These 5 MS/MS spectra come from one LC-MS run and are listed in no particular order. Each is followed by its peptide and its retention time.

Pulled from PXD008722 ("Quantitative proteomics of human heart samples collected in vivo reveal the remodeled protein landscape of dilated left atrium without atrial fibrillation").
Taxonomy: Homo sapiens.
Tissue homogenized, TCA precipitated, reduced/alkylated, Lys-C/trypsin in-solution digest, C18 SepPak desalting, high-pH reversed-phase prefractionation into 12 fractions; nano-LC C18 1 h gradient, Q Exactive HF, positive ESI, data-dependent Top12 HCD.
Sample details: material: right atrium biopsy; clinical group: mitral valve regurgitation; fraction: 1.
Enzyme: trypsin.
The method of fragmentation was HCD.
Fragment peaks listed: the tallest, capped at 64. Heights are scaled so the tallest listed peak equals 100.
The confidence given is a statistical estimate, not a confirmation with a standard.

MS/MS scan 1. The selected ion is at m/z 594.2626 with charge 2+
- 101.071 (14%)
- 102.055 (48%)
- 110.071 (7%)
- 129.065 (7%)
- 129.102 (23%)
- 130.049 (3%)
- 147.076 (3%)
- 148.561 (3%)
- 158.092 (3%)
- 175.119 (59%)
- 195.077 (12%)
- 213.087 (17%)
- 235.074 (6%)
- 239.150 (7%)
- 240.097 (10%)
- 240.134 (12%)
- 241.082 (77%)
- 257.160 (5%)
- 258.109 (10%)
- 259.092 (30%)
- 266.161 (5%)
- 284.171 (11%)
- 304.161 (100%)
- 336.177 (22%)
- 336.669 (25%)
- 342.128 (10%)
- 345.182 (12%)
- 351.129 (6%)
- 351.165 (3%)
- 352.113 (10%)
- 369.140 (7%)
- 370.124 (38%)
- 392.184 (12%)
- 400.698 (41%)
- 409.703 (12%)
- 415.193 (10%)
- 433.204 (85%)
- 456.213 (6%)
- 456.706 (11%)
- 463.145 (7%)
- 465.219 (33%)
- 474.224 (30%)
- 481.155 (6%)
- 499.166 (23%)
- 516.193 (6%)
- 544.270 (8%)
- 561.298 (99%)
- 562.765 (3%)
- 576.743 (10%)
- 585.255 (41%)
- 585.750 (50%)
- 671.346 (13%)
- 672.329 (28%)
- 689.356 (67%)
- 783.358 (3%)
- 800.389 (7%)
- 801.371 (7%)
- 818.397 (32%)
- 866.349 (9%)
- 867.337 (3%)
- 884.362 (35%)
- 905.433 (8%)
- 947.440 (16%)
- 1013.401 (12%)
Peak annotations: y1 = 175.119; y2 = 304.161; y3 = 433.204; y4 = 561.298; y5 = 689.356; y5^2 = 345.182; y6 = 818.397; y6^2 = 409.703; y7 = 947.440; y7^2 = 474.224; b2 = 241.082; b3 = 370.124; b4 = 499.166; b7 = 884.362; b8 = 1013.401; y1-NH3 = 158.092; y3-H2O = 415.193; y4-NH3 = 544.270; y5-H2O = 671.346; y5-NH3 = 672.329; y5-H2O^2 = 336.177; y5-NH3^2 = 336.669; y6-H2O = 800.389; y6-NH3 = 801.371; y6-H2O^2 = 400.698; y7-H2O^2 = 465.219; b3-H2O = 352.113; b4-H2O = 481.155; b7-H2O = 866.349; b7-NH3 = 867.337; a2 = 213.087; a3 = 342.128; parent-H2O^2 = 585.255; parent-NH3^2 = 585.750; int. EQ-H2O = 240.097; int. QK = 257.160; int. EQ = 258.109; int. EE = 259.092; int. EEEQ = 516.193; imm(Q) = 101.071; imm(E) = 102.055
Top candidate: [-17.0265]-QEEEQKEER
Reliability: 99%
Elution time: 7.9 minutes

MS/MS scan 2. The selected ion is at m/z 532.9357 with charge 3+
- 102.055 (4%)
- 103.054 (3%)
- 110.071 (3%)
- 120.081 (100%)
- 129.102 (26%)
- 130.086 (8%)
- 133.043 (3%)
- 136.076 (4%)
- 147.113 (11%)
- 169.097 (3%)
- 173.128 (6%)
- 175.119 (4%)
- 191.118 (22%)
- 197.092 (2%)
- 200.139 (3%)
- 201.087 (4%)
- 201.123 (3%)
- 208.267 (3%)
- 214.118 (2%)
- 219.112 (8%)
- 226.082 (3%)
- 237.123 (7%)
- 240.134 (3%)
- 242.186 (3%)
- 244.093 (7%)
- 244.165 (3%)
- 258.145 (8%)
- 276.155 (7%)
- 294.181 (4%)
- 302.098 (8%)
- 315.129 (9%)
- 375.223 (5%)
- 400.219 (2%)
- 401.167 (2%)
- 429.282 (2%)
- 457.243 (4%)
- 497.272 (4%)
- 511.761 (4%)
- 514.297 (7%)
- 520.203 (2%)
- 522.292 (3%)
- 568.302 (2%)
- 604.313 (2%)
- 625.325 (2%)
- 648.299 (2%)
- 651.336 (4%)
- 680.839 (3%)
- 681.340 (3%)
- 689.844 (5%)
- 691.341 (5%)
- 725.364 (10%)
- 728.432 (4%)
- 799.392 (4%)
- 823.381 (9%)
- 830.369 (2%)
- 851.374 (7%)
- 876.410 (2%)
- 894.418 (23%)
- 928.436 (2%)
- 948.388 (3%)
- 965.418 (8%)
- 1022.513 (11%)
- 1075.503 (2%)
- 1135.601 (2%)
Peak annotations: y1 = 147.113; y2 = 276.155; y3 = 375.223; y4 = 522.292; y5 = 651.336; y7 = 823.381; y8 = 894.418; y9 = 1022.513; y9^2 = 511.761; y10 = 1135.601; y10^2 = 568.302; y11^2 = 625.325; y12^2 = 689.844; y13^2 = 725.364; b2 = 219.112; b10 = 1075.503; y1-H2O = 129.102; y1-NH3 = 130.086; y2-H2O = 258.145; y8-H2O = 876.410; y12-H2O^2 = 680.839; a2 = 191.118; int. KA = 200.139; int. AE = 201.087; int. EN-H2O = 226.082; int. LK = 242.186; int. EN = 244.093; int. GDE = 302.098; int. AEN = 315.129; imm(E) = 102.055; imm(F) = 120.081; y12-H2O^2 13C = 681.340
Top candidate: FAENLKAGDEFVEK
Reliability: 99%
Elution time: 34.0 minutes

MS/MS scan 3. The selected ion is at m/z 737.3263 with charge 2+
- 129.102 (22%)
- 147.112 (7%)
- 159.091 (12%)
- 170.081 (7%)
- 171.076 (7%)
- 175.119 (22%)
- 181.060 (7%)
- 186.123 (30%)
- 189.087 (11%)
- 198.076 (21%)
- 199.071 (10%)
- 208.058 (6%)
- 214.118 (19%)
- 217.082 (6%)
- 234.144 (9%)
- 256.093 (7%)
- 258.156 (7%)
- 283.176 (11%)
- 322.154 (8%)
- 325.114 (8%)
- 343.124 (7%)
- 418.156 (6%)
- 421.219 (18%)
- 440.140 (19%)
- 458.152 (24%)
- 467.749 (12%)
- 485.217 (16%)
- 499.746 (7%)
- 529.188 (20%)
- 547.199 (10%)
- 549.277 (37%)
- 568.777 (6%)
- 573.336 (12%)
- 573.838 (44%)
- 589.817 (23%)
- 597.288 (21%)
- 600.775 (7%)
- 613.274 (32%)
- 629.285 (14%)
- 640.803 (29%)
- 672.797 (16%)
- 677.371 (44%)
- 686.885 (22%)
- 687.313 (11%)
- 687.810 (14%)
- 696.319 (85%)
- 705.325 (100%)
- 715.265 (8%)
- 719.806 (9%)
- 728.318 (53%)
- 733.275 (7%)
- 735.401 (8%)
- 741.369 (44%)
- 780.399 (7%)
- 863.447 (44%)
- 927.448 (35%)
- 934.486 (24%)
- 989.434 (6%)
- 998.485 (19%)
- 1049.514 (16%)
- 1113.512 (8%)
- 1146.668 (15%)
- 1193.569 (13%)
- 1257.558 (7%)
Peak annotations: y1 = 175.119; y2 = 322.154; y3 = 485.217; y4 = 613.274; y5 = 741.369; y6 = 927.448; y7 = 998.485; y7^2 = 499.746; y8 = 1113.512; y9^2 = 600.775; y10 = 1257.558; y10^2 = 629.285; y11^2 = 672.797; b2 = 217.082; b6 = 547.199; b7 = 733.275; b9 = 989.434; y2-CH4SO = 258.156; y3-CH4SO = 421.219; y4-CH4SO = 549.277; y5-CH4SO = 677.371; y6-CH4SO = 863.447; y7-CH4SO = 934.486; y7-CH4SO^2 = 467.749; y8-CH4SO = 1049.514; y9-CH4SO^2 = 568.777; y10-CH4SO = 1193.569; y10-CH4SO^2 = 597.288; y11-CH4SO^2 = 640.803; b2-H2O = 199.071; b3-H2O = 256.093; b4-H2O = 343.124; b5-H2O = 458.152; b6-H2O = 529.188; b7-H2O = 715.265; a2 = 189.087; parent-CH4SO^2 = 705.325; parent-H2O^2 = 728.318; imm(W) = 159.091
Top candidate: ESGSDAWKQYM[+15.9949]R
Reliability: 99%
Elution time: 22.9 minutes

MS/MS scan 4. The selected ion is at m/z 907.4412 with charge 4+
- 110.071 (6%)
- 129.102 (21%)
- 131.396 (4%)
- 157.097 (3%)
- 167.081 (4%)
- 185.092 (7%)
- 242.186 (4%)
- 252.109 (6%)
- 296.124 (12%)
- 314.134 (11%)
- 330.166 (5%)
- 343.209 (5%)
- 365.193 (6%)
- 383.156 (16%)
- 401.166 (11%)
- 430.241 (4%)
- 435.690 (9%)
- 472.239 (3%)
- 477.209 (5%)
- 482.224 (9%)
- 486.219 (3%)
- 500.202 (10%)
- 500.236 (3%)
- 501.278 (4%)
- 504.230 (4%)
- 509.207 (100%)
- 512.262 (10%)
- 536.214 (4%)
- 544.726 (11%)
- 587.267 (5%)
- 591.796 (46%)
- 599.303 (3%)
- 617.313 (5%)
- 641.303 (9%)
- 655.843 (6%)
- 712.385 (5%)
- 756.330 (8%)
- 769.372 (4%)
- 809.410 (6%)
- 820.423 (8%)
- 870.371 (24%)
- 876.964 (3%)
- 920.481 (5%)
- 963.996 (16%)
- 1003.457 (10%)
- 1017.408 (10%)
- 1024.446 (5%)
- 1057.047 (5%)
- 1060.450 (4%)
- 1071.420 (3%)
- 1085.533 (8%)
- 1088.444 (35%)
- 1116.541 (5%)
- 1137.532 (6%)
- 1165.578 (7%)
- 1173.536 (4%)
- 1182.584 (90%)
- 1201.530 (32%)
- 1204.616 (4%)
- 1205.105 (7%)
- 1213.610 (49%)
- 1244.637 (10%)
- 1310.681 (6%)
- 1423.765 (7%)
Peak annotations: y3 = 343.209; y4 = 430.241; y5 = 501.278; y11 = 1085.533; y12 = 1182.584; y12^2 = 591.796; y13 = 1310.681; y13^2 = 655.843; y14 = 1423.765; y14^2 = 712.385; y16^2 = 820.423; y17^2 = 876.964; y18^2 = 920.481; y19^2 = 963.996; y21^2 = 1057.047; y24^2 = 1213.610; y24^3 = 809.410; b2 = 252.109; b3 = 365.193; b4 = 512.262; b5 = 641.303; b6 = 756.330; b7 = 870.371; b7^2 = 435.690; b8 = 1017.408; b8^2 = 509.207; b9 = 1088.444; b9^2 = 544.726; b10 = 1201.530; y24-H2O^2 = 1204.616; y24-NH3^2 = 1205.105; b8-H2O^2 = 500.202; b9-CH4SO = 1024.446; b9-NH3 = 1071.420; b9-NH3^2 = 536.214; b10-CH4SO = 1137.532; a9 = 1060.450; a10 = 1173.536; int. PS-CO = 157.097; int. PS-H2O = 167.081; int. PS = 185.092; int. LK = 242.186; int. PSE-H2O = 296.124; int. PSE = 314.134; int. LTD = 330.166; int. PSES = 401.166; int. PSESV = 500.236; int. PSESVS = 587.267; imm(H) = 110.071
Top candidate: HNLFEDNM[+15.9949]ALPSESVSSLTDLKPPTGSNQASPAR
Reliability: 99%
Elution time: 52.2 minutes

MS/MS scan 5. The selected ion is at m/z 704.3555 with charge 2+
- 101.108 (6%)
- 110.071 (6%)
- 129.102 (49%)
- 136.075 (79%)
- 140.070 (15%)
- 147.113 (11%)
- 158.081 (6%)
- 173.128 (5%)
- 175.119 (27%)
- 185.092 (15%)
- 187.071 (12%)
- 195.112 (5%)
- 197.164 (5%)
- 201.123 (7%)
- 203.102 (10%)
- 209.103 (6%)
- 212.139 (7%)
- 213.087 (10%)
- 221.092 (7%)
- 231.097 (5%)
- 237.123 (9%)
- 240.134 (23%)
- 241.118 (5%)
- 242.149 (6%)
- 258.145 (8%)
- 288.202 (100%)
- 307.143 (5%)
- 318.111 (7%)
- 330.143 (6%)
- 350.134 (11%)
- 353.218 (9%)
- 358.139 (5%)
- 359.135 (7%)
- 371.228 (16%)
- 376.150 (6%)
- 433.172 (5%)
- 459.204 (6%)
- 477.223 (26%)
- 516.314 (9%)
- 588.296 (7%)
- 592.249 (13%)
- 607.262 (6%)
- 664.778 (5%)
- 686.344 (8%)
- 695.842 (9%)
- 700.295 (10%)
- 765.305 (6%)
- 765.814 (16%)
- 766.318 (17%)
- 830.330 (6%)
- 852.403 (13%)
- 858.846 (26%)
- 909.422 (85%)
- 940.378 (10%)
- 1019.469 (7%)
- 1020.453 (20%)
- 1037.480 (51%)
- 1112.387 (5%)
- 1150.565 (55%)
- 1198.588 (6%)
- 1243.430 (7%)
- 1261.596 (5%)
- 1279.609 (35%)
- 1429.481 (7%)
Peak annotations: y1 = 175.119; y4 = 477.223; y5 = 592.249; y7 = 852.403; y8 = 909.422; y9 = 1037.480; y10 = 1150.565; y11 = 1279.609; b2 = 258.145; b3 = 371.228; y9-H2O = 1019.469; y9-NH3 = 1020.453; y11-H2O = 1261.596; b2-H2O = 240.134; b2-NH3 = 241.118; b3-H2O = 353.218; b6-NH3 = 686.344; a1 = 101.108; parent-NH3^2 = 695.842; int. IQ = 242.149
Top candidate: KEIQGFLDC[+57.0215]AAR
Reliability: 99%
Elution time: 31.4 minutes